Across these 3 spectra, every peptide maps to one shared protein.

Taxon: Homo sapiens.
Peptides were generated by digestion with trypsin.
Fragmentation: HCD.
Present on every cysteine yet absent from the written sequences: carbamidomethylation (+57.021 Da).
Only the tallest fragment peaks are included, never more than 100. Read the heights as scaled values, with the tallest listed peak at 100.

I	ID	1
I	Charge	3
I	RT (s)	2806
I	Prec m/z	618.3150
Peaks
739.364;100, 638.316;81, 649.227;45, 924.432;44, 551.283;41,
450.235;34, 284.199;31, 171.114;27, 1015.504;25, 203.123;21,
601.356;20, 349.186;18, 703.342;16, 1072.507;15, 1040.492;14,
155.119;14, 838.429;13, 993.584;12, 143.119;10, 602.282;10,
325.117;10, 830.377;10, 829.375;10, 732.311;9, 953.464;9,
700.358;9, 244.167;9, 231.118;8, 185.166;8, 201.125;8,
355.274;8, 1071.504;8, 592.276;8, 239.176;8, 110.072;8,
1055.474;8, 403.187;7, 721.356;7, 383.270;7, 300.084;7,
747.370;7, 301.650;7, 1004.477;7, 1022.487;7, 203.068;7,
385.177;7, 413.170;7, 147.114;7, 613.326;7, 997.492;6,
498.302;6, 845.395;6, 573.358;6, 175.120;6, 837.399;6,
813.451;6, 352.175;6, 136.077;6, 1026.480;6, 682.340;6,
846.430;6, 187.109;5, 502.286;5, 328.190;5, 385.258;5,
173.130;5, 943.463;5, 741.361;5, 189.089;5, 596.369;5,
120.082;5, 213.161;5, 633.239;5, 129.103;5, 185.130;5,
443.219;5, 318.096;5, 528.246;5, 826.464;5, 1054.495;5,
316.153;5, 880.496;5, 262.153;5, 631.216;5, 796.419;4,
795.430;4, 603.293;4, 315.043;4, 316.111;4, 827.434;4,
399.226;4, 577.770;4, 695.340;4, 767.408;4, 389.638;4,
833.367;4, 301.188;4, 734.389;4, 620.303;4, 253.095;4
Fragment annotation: 175.120 = y1 +R; 262.153 = y2 +S; 349.186 = y3 +S; 450.235 = y4 +T; 551.283 = y5 +T; 638.316 = y6 +S; 739.364 = y7 +T; 838.429 = y8 +V; 953.464 = y9 +D; 1040.492 = y10 +S; 171.114 = b2 +VA; 284.199 = b3 +L; 383.270 = b4 +V; 498.302 = b5 +N[+0.9840]; 613.326 = b6 +D; 700.358 = b7 +S; 1015.504 = b10 +LSD; 620.303 = y6-H2O; 721.356 = y7-H2O; 1022.487 = y10-H2O; 682.340 = b7-H2O; 795.430 = b8-H2O; 796.419 = b8-NH3; 997.492 = b10-H2O; 143.119 = a2; 355.274 = a4; 173.130 = internal SL-CO; 185.130 = internal AL; 185.166 = internal LV-CO; 189.089 = internal TS; 201.125 = internal SL; 203.068 = internal DS; 213.161 = internal LV; 300.084 = internal N[+0.9840]DS-H2O; 316.153 = internal DSL; 318.096 = internal N[+0.9840]DS; 328.190 = internal LVN[+0.9840]; 399.226 = internal ALVN[+0.9840]; 403.187 = internal DSLS; 443.219 = internal LVN[+0.9840]D
Proposed sequence: VALVN[+0.9840]DSLSDVTSTTSSR
Confidence: 99%

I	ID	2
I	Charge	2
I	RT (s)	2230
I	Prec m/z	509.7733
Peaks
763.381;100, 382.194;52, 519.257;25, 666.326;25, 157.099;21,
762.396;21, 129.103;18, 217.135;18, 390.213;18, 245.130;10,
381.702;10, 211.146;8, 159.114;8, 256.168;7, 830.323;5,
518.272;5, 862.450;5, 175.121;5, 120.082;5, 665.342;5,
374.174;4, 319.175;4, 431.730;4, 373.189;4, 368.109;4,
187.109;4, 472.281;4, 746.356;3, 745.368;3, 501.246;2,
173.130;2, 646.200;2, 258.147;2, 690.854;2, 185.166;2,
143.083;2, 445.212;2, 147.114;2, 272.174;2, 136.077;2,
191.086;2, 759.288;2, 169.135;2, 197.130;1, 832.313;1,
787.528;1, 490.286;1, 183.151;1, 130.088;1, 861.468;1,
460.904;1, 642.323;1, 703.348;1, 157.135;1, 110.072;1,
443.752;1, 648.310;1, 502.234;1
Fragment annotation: 175.121 = y1 +R; 319.175 = y3 +GS; 390.213 = y4 +A; 519.257 = y5 +Q[+0.9840]; 666.326 = y6 +F; 763.381 = y7 +P; 382.194 = y7++; 862.450 = y8 +V; 431.730 = y8++; 157.099 = b2 +GV; 256.168 = b3 +V; 373.189 = y4-NH3; 501.246 = y5-H2O; 502.234 = y5-NH3; 648.310 = y6-H2O; 745.368 = y7-H2O; 746.356 = y7-NH3; 129.103 = a2; 169.135 = internal VP-CO; 197.130 = internal VP; 217.135 = internal PF-CO; 245.130 = internal PF; 374.174 = internal PFQ[+0.9840]; 445.212 = internal PFQ[+0.9840]A; 120.082 = immonium F
Proposed sequence: GVVPFQ[+0.9840]AGSR
Confidence: 99%

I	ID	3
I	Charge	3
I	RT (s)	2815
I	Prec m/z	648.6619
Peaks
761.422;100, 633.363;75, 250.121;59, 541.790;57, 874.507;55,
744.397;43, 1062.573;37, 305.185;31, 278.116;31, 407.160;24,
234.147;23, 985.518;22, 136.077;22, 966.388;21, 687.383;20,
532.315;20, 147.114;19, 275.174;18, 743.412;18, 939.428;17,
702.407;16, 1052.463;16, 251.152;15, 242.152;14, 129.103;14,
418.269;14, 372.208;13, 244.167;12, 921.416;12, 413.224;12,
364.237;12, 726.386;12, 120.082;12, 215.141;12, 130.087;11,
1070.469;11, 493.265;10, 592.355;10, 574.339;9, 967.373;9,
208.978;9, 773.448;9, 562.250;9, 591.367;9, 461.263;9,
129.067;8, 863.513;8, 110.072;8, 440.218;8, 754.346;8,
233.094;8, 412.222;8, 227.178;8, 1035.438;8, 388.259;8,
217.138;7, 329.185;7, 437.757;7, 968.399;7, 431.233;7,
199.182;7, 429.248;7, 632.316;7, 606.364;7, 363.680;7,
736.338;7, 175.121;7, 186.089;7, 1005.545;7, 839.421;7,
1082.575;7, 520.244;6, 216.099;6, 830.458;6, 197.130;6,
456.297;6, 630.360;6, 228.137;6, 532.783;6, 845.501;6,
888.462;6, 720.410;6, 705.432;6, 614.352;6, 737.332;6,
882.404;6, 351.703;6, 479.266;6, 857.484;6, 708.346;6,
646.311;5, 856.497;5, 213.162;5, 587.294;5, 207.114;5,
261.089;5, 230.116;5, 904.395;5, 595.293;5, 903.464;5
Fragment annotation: 147.114 = y1 +K; 234.147 = y2 +S; 305.185 = y3 +A; 418.269 = y4 +I; 532.315 = y5 +N; 633.363 = y6 +T; 761.422 = y7 +Q; 874.507 = y8 +I; 437.757 = y8++; 1005.545 = y9 +M; 1062.573 = y10 +G; 278.116 = b2 +NY; 407.160 = b3 +E; 520.244 = b4 +L; 754.346 = b6 +SF; 882.404 = b7 +Q; 939.428 = b8 +G; 1070.469 = b9 +M; 129.103 = y1-H2O; 130.087 = y1-NH3; 743.412 = y7-H2O; 744.397 = y7-NH3; 372.208 = y7-H2O++; 856.497 = y8-H2O; 857.484 = y8-NH3; 261.089 = b2-NH3; 736.338 = b6-H2O; 921.416 = b8-H2O; 1052.463 = b9-H2O; 250.121 = a2; 186.089 = internal QG; 216.099 = internal TN; 228.137 = internal NI; 230.116 = internal QT; 242.152 = internal IQ; 329.185 = internal TNI; 120.082 = immonium F; 136.077 = immonium Y
Proposed sequence: NYELSFQGMIQTNIASK
Confidence: 99%

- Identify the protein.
  Zinc finger CCCH-type antiviral protein 1 (ZC3HAV1, Q7Z2W4).

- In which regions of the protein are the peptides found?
  VALVNDSLSDVTSTTSSR (486-503), GVVPFQAGSR (648-657), NYELSFQGMIQTNIASK (658-674).

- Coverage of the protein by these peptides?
  5% of the sequence (45 out of 902 residues).